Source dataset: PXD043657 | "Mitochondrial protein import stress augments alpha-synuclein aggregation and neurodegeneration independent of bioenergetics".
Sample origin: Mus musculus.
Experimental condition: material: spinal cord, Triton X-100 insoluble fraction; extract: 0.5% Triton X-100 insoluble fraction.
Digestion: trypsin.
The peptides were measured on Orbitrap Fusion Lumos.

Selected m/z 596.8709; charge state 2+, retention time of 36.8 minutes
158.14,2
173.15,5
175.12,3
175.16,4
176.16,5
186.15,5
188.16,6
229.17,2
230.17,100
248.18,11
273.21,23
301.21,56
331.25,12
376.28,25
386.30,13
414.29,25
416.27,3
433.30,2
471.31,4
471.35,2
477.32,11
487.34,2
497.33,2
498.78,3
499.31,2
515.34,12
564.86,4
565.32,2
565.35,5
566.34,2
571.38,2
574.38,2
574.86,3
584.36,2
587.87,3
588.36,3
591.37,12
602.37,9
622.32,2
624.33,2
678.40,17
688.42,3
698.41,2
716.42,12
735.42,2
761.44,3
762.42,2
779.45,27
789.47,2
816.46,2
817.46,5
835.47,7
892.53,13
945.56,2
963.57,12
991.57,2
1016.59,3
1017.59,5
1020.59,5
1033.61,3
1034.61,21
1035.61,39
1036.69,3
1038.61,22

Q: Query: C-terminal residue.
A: Residue: lysine (K).

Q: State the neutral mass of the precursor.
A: With 1.00728 as the proton mass, (m/z − 1.00728) × 2 = 1191.727 Da.

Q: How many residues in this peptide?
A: It has 7 residues.

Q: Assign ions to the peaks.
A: y1 +K[TMT6plex] 376.28 | y2 +T 477.32 | y3 +N 591.37 | y4 +S 678.40 | y5 +T 779.45 | y6 +I 892.53 | b1 +[TMT6plex]-A 301.21 | b2 +I 414.29 | b3 +T 515.34 | b4 +S 602.37 | b5 +N 716.42 | b6 +T 817.46 | y5-H2O 761.44 | y5-NH3 762.42 | b3-H2O 497.33 | b4-H2O 584.36 | b5-H2O 698.41 | a1 273.21 | a2 386.30 | a3 487.34 | a4 574.38 | a5 688.42 | a6 789.47 | precursor-H2O^2 587.87 | precursor-NH3^2 588.36 | whole tag 230.17

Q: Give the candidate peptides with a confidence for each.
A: [TMT6plex]-AITSNTK[TMT6plex]
Match probability: 99%
Alternatives: nothing close